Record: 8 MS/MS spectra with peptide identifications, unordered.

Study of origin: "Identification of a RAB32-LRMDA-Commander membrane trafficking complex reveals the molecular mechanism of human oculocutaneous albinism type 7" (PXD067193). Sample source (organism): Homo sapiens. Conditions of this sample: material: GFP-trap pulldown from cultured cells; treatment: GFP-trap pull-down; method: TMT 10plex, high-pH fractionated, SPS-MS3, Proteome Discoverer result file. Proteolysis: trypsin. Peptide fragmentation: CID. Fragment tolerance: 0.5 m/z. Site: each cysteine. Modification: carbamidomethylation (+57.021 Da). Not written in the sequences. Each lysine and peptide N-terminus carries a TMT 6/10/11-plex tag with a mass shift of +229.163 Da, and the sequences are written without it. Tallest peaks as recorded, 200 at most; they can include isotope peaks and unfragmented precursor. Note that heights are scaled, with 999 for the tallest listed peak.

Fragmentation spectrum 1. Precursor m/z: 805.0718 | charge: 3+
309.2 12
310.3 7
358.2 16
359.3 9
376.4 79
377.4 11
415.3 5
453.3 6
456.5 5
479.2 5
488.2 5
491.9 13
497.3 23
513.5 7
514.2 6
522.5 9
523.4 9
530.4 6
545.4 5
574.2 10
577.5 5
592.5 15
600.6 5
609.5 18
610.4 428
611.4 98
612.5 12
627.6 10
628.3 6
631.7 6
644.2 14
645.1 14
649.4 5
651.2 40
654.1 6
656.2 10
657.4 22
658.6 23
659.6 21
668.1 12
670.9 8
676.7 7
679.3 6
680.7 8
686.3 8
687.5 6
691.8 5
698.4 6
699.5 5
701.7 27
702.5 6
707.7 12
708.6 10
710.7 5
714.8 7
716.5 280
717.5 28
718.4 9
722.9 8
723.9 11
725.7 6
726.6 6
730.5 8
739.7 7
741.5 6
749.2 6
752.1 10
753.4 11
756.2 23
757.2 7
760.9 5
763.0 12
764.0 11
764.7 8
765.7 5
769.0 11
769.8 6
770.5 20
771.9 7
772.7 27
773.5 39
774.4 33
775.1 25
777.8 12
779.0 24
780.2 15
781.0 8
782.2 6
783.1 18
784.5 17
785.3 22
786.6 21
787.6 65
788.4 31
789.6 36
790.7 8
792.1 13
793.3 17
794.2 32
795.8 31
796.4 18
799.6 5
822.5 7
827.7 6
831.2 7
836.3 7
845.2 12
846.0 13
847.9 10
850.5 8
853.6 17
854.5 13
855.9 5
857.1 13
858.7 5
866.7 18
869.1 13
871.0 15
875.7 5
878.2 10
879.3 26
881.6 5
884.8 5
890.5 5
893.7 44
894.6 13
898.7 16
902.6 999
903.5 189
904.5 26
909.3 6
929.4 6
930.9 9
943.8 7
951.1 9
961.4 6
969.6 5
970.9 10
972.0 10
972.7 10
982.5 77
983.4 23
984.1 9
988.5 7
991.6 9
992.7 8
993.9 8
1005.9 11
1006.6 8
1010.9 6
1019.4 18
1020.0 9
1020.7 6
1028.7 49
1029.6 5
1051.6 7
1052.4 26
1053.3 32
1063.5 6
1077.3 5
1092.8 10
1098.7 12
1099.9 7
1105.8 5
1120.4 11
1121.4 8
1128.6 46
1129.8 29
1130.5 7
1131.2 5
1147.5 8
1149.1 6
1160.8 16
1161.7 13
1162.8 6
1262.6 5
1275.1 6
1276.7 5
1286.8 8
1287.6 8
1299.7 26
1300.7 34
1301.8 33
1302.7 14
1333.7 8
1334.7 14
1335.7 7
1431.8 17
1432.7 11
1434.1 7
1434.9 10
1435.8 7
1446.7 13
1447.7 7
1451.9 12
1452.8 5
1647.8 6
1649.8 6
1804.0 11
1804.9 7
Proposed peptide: QLGELCTERDPCDPHK
How sure: 99%
Mass error: +0.2 ppm
Ions assigned: y1 376.4, y3 610.4, y6 982.5, y12^2+ 879.3, y15^2+ 1028.7, b4 657.4, b10^2+ 716.5, b13^2+ 902.6, b9-17 1299.7, y1 M+1 377.4, y3 M+1 611.4, y6 M+1 983.4

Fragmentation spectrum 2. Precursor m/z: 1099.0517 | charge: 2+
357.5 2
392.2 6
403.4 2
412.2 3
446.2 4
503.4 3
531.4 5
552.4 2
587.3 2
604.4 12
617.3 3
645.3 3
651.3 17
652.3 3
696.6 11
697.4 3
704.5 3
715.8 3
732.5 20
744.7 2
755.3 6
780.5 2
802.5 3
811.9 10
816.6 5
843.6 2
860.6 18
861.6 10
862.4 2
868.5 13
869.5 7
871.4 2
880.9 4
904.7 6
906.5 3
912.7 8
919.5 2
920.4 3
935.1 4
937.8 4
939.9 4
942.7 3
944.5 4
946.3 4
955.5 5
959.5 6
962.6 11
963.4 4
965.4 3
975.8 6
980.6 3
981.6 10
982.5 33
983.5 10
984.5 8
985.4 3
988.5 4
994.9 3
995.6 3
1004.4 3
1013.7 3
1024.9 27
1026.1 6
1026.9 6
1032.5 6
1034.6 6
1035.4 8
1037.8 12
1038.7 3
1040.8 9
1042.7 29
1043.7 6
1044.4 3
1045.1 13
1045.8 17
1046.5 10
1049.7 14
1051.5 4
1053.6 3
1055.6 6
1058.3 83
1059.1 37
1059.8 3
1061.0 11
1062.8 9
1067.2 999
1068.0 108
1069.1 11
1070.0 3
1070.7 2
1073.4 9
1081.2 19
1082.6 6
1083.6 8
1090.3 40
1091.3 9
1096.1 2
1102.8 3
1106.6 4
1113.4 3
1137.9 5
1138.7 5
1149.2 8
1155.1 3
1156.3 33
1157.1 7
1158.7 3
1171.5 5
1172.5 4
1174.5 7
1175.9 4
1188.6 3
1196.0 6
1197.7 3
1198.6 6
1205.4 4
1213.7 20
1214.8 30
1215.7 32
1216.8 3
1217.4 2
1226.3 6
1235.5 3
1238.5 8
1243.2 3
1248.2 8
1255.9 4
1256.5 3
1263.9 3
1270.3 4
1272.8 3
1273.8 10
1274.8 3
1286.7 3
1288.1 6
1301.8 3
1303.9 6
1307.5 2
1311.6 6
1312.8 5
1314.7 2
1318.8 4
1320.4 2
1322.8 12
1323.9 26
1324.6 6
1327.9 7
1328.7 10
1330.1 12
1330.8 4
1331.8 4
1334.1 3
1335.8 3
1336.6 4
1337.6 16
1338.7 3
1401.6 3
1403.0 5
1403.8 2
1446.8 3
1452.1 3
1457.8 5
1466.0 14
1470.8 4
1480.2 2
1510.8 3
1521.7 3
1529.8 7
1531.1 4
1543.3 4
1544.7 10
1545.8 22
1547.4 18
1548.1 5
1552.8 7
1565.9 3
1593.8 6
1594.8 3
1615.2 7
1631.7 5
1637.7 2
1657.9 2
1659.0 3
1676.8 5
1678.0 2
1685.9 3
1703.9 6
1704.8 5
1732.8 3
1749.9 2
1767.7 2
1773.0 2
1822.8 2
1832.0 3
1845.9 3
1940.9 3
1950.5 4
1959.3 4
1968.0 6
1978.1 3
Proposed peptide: SLTNSETEM[+15.9949]VQQTQSLR
How sure: 90%
Mass error: -0.3 ppm
Ions assigned: parent-18^2+ 1090.3

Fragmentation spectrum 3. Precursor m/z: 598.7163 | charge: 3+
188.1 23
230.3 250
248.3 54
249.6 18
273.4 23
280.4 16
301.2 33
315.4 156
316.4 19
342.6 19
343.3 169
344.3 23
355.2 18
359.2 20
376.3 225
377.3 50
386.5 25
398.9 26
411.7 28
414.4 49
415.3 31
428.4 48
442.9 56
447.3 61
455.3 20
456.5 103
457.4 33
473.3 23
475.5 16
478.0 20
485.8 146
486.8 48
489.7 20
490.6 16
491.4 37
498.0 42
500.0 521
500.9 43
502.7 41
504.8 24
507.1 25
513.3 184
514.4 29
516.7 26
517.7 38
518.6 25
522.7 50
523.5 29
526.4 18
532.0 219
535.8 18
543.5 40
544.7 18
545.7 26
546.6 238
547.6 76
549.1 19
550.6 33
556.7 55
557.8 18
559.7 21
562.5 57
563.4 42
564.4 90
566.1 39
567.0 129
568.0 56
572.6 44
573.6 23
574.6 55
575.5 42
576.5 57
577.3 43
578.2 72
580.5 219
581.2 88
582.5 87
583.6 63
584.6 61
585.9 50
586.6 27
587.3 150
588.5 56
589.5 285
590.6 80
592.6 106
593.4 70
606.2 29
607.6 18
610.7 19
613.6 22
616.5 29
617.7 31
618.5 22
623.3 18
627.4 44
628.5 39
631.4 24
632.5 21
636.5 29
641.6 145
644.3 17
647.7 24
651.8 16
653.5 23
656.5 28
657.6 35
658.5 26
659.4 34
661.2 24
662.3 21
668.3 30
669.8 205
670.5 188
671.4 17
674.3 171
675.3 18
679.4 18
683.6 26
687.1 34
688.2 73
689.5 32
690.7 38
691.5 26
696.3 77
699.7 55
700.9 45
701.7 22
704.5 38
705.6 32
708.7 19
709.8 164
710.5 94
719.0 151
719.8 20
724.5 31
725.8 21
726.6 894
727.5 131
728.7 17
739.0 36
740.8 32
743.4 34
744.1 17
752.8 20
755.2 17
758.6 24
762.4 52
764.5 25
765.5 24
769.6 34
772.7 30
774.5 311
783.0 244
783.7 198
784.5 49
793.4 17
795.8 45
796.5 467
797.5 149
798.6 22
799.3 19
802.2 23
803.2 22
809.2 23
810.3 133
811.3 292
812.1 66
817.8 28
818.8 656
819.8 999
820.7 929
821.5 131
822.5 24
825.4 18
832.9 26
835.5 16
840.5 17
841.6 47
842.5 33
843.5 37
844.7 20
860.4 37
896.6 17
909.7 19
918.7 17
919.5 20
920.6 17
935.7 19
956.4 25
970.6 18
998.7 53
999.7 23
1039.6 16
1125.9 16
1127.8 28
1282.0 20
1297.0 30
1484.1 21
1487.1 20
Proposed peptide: IIGAGKPWHK
How sure: 99%
Mass error: -0.8 ppm
Ions assigned: y1 376.3, y2 513.3, y4 796.5, y8^2+ 669.8, y9^2+ 726.6, b1 343.3, b2 456.5, b6 998.7, b6^2+ 500.0, b9^2+ 709.8, a1 315.4, y7^2+ or b8^2+ 641.6, y1 M+1 377.3, b2 M+1 457.4, y2 M+1 514.4, y4 M+1 797.5, b6 M+1 999.7

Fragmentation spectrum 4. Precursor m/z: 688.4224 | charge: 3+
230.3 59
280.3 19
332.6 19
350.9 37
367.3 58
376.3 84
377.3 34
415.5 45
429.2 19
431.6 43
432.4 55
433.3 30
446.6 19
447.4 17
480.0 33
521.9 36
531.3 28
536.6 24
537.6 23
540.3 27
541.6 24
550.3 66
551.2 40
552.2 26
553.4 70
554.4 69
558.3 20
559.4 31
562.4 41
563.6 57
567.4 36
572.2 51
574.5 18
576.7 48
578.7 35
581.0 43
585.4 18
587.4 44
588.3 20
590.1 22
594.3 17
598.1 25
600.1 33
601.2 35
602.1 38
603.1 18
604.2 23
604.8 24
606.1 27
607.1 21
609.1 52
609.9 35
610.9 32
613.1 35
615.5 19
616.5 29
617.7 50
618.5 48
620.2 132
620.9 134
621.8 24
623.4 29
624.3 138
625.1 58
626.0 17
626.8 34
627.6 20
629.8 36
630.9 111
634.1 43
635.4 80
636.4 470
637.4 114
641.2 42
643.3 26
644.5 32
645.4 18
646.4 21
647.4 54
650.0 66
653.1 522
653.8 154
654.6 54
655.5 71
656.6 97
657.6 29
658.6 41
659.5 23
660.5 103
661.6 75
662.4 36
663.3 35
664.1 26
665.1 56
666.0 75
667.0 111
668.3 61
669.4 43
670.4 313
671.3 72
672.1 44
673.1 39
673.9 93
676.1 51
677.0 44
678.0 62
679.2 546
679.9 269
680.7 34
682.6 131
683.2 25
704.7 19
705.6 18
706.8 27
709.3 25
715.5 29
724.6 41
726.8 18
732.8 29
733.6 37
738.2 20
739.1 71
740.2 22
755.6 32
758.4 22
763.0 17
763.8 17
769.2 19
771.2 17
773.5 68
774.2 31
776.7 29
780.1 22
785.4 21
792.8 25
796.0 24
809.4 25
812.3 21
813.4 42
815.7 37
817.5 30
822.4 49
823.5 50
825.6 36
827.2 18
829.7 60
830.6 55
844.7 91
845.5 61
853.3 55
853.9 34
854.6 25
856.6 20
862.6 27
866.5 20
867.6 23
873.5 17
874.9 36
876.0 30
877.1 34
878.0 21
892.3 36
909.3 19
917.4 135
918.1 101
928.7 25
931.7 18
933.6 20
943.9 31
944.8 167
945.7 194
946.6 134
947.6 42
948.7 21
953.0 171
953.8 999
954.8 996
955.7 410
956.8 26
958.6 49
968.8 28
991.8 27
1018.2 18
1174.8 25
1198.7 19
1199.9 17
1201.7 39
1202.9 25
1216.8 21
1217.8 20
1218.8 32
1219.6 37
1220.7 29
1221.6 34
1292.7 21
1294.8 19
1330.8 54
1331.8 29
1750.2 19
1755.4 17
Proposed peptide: KLEENEEKK
How sure: 90%
Mass error: +0.4 ppm
Ions assigned: y1 376.3, y2 733.6, y3 862.6, y4 991.8, b1 587.4, b3 829.7, b4 958.6, b6 1201.7, b7 1330.8, b8^2+ 844.7, b1 M+1 588.3, b6 M+1 1202.9, b7 M+1 1331.8

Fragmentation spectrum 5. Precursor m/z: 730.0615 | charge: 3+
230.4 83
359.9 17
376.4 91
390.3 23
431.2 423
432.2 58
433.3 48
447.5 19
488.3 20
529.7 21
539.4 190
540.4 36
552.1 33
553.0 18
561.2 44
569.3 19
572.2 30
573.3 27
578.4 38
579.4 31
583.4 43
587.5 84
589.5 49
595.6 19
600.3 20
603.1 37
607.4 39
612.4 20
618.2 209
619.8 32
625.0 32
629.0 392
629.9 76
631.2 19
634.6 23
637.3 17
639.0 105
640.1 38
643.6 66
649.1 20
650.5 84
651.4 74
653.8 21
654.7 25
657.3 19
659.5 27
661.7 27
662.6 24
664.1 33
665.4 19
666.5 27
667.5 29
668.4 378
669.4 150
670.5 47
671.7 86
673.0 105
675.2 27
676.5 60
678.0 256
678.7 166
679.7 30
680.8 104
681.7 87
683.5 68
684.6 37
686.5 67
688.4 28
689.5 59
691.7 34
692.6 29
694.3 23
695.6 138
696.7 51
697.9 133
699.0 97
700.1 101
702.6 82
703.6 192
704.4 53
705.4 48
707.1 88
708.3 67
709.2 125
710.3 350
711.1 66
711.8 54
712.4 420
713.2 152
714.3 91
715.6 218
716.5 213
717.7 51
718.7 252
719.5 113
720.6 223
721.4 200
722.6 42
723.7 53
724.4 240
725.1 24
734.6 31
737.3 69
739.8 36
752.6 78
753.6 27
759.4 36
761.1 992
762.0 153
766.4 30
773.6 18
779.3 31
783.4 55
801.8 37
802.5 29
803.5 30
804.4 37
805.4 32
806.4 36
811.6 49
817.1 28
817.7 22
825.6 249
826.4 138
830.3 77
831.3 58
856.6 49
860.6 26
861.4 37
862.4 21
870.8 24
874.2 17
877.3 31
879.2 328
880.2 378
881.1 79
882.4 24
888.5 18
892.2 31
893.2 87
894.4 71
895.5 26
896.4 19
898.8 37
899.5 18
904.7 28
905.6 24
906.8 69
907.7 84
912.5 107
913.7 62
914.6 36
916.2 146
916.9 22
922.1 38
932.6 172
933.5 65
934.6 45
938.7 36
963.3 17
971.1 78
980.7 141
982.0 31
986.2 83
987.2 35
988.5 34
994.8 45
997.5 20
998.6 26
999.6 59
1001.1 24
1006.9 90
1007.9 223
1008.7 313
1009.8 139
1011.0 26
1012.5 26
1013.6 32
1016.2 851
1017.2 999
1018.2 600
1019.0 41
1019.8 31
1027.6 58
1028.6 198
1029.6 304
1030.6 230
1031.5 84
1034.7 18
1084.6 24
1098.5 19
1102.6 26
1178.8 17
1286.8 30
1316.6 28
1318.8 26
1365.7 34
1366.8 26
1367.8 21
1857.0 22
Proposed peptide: KESETSREDEYK
How sure: 99%
Mass error: -0.0 ppm
Ions assigned: y1 376.4, y2 539.4, y3 668.4, y4 783.4, y5 912.5, y8^2+ 629.0, b1 587.5, b3 803.5, b4 932.6, b7^2+ 639.0, b8^2+ 703.6, b9^2+ 761.1, b10^2+ 825.6, y3-18 650.5, a2 688.4, parent-18^3+ 724.4, y2 M+1 540.4, y3 M+1 669.4, b4 M+1 933.5

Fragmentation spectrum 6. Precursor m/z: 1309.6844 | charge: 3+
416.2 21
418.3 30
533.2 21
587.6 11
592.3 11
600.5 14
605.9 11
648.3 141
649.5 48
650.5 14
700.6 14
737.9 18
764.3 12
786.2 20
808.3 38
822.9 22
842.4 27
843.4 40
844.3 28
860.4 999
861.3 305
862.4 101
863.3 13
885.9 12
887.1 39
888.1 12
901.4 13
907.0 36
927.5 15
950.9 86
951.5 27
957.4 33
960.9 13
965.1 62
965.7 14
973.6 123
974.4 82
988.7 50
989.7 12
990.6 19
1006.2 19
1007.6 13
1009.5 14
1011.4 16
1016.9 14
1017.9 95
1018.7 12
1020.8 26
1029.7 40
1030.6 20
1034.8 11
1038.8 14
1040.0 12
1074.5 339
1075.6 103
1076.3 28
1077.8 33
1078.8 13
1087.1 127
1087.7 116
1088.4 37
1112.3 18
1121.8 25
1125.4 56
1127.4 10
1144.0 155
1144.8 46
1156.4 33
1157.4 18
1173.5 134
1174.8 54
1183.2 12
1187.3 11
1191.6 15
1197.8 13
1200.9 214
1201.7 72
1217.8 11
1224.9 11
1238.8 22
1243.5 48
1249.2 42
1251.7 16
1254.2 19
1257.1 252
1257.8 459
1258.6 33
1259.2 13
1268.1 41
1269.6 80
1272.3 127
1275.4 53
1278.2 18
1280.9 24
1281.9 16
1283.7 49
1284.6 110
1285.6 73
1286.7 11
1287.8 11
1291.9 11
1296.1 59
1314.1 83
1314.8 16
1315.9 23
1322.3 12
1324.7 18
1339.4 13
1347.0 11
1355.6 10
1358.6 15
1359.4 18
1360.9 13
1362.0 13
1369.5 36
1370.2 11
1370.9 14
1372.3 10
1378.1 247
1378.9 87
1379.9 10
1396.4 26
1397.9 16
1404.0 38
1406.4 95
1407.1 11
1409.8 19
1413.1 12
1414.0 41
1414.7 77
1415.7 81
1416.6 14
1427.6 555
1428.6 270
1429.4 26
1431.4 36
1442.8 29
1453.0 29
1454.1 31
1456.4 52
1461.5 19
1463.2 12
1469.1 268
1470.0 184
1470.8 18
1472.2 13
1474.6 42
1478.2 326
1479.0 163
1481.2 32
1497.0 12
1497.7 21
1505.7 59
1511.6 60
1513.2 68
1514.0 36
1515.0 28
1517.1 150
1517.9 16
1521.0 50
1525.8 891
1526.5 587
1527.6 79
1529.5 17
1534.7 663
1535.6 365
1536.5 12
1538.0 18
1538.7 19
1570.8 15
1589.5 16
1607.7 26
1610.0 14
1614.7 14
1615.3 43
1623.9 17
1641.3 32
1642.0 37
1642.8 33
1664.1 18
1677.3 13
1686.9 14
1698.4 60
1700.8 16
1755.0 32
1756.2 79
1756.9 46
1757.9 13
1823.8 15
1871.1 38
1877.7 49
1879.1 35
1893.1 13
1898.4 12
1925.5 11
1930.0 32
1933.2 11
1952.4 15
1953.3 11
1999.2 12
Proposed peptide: KINSSPNVNTTASGVEDLNIIQVTIPDDDNER
How sure: 99%
Mass error: +1.0 ppm
Ions assigned: y3 418.3, y4 533.2, y5 648.3, y7 860.4, y8 973.6, y9 1074.5, y10 1173.5, y12 1414.7, y14 1642.0, y20^2+ 1121.8, b5 988.7, b13^2+ 887.1, b15^2+ 965.1, b16^2+ 1029.7, b17^2+ 1087.1, b18^2+ 1144.0, b19^2+ 1200.9, b20^2+ 1257.1, b21^2+ 1314.1, b22^2+ 1378.1, b23^2+ 1427.6, b24^2+ 1478.2, b25^2+ 1534.7, y7-18 842.4, y11-18 1283.7, y11-17 1284.6, b24-18^2+ 1469.1, y5 M+1 649.5, y7 M+1 861.3, y8 M+1 974.4, b5 M+1 989.7, y9 M+1 1075.6, y11-17 M+1 1285.6, y12 M+1 1415.7, y14 M+1 1642.8

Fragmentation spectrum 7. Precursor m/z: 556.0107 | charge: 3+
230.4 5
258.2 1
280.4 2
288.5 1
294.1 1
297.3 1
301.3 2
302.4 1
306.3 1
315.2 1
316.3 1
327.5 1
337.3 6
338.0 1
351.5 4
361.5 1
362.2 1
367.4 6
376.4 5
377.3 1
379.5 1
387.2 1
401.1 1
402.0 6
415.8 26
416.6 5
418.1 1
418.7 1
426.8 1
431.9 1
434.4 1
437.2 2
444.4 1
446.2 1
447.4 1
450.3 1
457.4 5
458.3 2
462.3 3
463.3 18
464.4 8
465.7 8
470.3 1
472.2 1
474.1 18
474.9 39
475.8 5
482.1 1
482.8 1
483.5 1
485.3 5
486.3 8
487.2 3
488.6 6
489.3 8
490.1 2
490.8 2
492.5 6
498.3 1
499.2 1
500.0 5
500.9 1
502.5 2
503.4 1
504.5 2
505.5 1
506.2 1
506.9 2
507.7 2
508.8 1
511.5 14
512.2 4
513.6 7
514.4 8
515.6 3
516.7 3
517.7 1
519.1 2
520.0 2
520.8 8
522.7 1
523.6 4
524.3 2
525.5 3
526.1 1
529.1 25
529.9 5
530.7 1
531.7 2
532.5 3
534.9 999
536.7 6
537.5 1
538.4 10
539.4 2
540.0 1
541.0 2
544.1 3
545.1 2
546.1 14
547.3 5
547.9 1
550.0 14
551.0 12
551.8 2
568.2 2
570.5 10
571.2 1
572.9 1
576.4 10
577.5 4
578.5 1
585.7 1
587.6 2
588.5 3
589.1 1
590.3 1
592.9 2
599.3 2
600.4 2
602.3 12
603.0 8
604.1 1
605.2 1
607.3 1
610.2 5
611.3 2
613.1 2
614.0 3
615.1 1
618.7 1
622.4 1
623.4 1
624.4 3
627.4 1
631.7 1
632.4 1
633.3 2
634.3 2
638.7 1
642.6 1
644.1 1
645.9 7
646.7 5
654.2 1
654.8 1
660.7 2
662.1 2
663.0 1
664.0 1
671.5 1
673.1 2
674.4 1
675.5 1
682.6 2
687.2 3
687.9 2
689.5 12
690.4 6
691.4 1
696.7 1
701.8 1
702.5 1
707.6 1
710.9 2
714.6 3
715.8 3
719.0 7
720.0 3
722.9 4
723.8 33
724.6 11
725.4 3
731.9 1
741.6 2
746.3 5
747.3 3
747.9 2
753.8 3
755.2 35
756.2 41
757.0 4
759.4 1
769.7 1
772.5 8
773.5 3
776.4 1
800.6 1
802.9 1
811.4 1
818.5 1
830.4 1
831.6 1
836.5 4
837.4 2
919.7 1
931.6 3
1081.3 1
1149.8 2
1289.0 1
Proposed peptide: KNEM[+15.9949]LLSK
How sure: 90%
Mass error: -0.1 ppm
Ions assigned: b3^2+ 415.8

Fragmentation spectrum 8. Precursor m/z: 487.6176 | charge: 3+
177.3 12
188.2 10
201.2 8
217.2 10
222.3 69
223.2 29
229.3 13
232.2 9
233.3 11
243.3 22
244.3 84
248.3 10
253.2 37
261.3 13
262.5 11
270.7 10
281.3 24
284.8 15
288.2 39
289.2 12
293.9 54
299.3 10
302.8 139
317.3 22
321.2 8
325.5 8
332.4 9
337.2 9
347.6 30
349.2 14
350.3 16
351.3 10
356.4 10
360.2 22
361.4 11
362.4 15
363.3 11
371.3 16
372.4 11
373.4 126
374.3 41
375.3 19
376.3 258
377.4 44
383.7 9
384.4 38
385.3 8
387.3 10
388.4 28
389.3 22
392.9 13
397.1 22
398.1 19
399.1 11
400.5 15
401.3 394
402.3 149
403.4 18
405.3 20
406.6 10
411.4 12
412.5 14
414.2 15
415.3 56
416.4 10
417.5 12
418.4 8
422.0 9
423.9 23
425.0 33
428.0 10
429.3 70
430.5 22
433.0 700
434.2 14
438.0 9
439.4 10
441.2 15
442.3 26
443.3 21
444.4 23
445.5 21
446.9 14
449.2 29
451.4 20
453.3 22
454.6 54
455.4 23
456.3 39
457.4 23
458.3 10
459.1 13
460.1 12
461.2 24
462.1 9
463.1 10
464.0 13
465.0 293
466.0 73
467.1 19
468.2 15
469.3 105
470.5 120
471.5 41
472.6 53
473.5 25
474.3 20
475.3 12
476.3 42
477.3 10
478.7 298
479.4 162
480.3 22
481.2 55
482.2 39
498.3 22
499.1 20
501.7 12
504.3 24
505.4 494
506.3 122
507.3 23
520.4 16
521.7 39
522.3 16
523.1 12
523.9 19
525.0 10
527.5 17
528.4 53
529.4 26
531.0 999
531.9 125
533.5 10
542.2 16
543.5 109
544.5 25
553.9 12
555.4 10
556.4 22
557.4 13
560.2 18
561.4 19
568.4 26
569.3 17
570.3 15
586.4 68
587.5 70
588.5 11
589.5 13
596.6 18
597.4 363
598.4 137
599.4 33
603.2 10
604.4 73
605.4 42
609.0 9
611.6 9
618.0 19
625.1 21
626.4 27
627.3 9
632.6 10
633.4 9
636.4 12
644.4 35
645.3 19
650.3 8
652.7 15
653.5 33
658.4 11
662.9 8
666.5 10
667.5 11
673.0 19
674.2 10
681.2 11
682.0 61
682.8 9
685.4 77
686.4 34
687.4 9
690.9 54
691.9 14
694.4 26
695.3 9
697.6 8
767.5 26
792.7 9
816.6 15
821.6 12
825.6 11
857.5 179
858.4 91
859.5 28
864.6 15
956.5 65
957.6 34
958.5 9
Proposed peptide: EDLQAAVEK
How sure: 95%
Mass error: +1.5 ppm
Ions assigned: y1 376.3, y2 505.4, y3 604.4, y3^2+ 302.8, b6 857.5, b7 956.5, b7^2+ 478.7, b8^2+ 543.5, y3-18 586.4, y1 M+1 377.4, y2 M+1 506.3, b6 M+1 858.4, b7 M+1 957.6